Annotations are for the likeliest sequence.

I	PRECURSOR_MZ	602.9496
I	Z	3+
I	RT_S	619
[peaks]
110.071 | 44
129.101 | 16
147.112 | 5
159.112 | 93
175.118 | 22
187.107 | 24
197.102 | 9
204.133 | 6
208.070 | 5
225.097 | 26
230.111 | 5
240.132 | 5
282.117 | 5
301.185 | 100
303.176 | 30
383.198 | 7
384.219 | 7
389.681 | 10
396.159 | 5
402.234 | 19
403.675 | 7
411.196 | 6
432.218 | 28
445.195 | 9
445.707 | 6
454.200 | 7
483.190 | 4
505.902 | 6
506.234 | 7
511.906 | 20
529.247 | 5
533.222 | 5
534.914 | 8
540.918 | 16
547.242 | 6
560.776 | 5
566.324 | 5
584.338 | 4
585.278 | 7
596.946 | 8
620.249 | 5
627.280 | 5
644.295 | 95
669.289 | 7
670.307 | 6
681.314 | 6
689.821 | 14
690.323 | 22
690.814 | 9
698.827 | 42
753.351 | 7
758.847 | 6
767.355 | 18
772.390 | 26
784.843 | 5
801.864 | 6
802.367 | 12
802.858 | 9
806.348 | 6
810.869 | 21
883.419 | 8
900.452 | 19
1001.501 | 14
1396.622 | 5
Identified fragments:
110.071 immonium H
159.112 a2
175.118 y1
187.107 b2
197.102 int. SH-CO
225.097 int. SH
230.111 int. TQ
282.117 int. SHG
303.176 y2
396.159 int. HGSN
403.675 b8 2+
411.196 b4
432.218 y3
445.195 b9-H2O 2+
454.200 b9 2+
511.906 y13 3+
540.918 y14 3+
547.242 y4
560.776 y9-H2O 2+
596.946 precursor-H2O 3+
644.295 y5
669.289 b7
689.821 y12-H2O 2+
690.323 y12-H2O 2+ M+1
698.827 y12 2+
758.847 y13-NH3 2+
767.355 y13 2+
772.390 y6
801.864 y14-H2O 2+
806.348 b8
810.869 y14 2+
883.419 y7-NH3
900.452 y7
1001.501 y8
ID: SVSHGSNHTQKPDEQR
Confidence: 0.99
Modified residues: none
Molecular formula: C72H115N27O28
Explained intensity: 69%
Bonds covered: 12 of 15
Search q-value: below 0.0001
Protein: Protein PRRC2C (PRRC2C, Q9Y520)
Protein positions: 924-939
Taxon: Homo sapiens
Observed mass: 1805.827 Da

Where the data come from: The sample derives from Homo sapiens. Experimental condition: strain: A549; material: cell lysate immunoprecipitate; extract: anti-FLAG immunoprecipitation. Cleaved with trypsin. Measured on Orbitrap Exploris 480 (HCD).